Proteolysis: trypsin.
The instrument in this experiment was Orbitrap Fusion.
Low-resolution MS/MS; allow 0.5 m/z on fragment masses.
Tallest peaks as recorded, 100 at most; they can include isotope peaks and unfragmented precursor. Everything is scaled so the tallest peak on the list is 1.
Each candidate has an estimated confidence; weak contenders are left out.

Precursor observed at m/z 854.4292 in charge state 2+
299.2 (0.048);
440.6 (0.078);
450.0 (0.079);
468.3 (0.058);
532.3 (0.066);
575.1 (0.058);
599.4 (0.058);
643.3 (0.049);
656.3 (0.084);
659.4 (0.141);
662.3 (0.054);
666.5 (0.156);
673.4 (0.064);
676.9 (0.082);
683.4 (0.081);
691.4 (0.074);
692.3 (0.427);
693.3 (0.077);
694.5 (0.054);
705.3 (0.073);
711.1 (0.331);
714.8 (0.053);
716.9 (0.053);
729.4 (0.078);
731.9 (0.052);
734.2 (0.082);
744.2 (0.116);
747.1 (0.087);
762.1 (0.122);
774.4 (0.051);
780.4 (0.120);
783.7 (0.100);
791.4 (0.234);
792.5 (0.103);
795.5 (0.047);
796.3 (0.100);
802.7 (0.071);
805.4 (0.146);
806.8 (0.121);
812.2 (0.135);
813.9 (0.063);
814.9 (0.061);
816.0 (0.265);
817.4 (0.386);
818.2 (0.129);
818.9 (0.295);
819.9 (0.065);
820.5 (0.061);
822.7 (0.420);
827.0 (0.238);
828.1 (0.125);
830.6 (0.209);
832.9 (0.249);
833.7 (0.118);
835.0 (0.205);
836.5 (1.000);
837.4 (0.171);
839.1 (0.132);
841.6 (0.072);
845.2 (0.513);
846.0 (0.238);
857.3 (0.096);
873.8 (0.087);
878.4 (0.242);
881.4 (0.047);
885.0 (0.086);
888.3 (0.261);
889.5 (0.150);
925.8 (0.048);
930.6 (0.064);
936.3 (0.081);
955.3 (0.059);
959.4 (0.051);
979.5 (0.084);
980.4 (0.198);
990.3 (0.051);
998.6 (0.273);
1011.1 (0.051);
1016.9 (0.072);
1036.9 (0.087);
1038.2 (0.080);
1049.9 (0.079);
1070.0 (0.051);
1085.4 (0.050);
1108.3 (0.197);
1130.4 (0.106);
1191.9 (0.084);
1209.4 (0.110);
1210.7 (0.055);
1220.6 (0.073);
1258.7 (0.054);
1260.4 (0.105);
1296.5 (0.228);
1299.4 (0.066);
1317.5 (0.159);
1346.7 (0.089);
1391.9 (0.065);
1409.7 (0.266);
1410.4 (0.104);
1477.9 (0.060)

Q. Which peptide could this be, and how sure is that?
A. NAILSTETSVNQSTSR
Probability correct: 99%

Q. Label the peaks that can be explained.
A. [(692.3, "y6+"), (791.4, "y7+"), (878.4, "y8+"), (979.5, "y9+"), (1209.4, "y11+"), (1296.5, "y12+"), (1409.7, "y13+"), (762.1, "y14++"), (299.2, "b3+"), (729.4, "b7+"), (1130.4, "b11+"), (1258.7, "b12+"), (774.4, "y7-NH3+"), (998.6, "b10-H2O+"), (845.2, "precursor-H2O++"), (693.3, "y6+ M+1"), (792.5, "y7+ M+1")]

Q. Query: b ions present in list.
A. b3, b7, b11 and b12.